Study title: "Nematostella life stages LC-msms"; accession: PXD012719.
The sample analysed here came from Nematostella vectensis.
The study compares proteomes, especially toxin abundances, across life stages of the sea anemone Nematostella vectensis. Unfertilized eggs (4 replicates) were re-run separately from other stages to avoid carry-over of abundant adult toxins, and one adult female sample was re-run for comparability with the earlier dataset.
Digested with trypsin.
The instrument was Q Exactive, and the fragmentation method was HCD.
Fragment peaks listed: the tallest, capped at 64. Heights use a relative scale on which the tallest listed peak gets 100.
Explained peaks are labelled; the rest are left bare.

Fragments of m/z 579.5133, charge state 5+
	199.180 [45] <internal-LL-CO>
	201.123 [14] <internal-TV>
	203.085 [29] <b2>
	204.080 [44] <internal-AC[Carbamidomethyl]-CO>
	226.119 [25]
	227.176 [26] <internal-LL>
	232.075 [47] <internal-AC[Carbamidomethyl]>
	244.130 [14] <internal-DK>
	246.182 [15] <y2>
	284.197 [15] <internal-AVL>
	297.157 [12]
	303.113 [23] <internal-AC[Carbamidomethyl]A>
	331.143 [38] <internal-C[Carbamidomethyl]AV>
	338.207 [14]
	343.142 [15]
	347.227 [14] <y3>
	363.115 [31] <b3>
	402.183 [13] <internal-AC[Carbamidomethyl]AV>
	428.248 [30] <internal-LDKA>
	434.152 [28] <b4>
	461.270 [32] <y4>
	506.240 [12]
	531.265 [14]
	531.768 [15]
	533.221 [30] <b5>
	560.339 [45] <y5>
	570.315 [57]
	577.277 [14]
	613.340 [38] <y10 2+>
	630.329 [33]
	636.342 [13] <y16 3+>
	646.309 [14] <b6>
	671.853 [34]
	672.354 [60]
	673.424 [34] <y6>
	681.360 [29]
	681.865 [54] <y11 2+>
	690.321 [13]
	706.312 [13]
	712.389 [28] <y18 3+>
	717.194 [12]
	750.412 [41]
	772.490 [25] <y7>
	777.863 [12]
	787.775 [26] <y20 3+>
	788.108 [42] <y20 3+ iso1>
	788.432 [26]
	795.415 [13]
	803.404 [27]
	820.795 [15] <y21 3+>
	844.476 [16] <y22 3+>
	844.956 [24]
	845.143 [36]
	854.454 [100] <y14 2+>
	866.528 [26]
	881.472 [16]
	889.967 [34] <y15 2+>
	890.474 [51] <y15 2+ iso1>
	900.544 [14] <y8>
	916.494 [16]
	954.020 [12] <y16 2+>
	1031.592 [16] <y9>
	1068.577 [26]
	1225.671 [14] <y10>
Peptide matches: {"MAC[Carbamidomethyl]AVLLLDKAPTFHH[Carbamidomethyl]MQVLVNTVK": "90%"}
Chemical formula: C129H213N35O34S3
Error: +4.3 ppm
Explained intensity: 63%
Backbone bonds with an ion: 19 of 24
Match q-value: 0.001
Protein's organism: Nematostella vectensis
Neutral mass: 2892.530 Da